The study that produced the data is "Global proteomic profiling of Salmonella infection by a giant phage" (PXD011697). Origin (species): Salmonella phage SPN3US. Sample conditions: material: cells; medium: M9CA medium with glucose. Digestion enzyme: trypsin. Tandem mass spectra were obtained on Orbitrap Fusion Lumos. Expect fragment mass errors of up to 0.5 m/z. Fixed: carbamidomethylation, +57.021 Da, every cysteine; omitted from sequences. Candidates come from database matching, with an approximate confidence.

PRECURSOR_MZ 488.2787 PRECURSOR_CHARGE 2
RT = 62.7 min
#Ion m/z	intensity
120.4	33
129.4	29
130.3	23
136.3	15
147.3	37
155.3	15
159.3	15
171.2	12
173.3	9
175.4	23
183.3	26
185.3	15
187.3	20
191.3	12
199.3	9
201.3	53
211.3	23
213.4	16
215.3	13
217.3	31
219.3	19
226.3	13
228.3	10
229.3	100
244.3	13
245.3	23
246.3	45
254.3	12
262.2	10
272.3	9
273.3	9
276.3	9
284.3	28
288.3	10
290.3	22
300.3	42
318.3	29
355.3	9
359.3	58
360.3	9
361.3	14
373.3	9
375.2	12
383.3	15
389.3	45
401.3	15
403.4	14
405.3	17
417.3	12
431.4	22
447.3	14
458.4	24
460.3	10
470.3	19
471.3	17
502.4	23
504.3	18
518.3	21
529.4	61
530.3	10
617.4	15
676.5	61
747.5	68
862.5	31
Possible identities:
1) [Acetyl]-ADAFAVIVK: highly likely
PTMs: acetylation on the N-terminus; Calculated mass: 974.5437 Da; Mass error: -0.9 ppm; Matched intensity: 47%; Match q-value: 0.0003; Observed mass: 974.543 Da; Order not fixed by the main ion series: none
Fragment matches: 147.3: y_1 | 246.3: y_2 | 359.3: y_3 | 458.4: y_4 | 529.4: y_5 | 676.5: y_6 | 747.5: y_7 | 862.5: y_8 | 229.3: b_2 | 300.3: b_3 | 447.3: b_4 | 518.3: b_5 | 617.4: b_6 | 228.3: y_2-H2O | 201.3: a_2 | 272.3: a_3 | 120.4: immonium F | 360.3: y_3+i | 530.3: y_5+i